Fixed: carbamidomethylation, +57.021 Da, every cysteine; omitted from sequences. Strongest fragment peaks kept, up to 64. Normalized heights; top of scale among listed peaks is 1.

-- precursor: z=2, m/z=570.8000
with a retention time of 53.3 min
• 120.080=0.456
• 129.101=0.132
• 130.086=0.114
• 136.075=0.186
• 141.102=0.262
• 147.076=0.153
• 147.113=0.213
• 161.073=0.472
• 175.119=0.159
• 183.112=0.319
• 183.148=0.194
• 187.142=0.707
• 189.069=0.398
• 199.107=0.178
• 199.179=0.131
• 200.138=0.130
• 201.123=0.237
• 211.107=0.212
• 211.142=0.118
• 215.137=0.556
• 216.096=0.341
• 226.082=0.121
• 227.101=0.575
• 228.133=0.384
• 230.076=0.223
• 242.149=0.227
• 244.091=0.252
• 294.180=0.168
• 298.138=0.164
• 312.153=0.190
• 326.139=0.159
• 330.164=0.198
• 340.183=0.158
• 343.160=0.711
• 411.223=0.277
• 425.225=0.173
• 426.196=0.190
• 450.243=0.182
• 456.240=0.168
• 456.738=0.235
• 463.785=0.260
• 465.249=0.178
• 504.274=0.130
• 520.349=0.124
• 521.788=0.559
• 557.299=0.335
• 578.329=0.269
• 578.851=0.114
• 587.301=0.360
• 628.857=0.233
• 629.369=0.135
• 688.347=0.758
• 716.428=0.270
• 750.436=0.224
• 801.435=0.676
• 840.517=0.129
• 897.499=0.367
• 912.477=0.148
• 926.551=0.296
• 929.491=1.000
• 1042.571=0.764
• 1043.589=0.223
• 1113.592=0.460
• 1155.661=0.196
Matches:
  NEFTEILFK, probability 90%
Mods: none | Calculated monoisotopic mass: 1139.5863 Da | Error: -0.7 ppm | Matched intensity: 13% | Cleavages seen: 5 of 8 | From protein: Putative pachytene checkpoint protein 2 (pch-2, Q09535) | Residues: 366-374 | Stretches of unproven order: N1-E2, T4-E5
Peak assignments: 120.080 [immonium F], 129.101 [y(1)-H2O], 130.086 [y(1)-NH3], 147.113 [y(1)], 216.096 [a(2)], 226.082 [b(2)-H2O], 244.091 [b(2)], 294.180 [y(2)], 520.349 [y(4)], 750.436 [y(6)], 897.499 [y(7)]

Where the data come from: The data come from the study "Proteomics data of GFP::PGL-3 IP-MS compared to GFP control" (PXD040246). The material is from Caenorhabditis elegans. The sample: material: embryos; treatment: heat stress (26 °C); extract: GFP-Trap immunoprecipitation. Proteolysis: trypsin. Measured on Orbitrap Exploris 480 (HCD).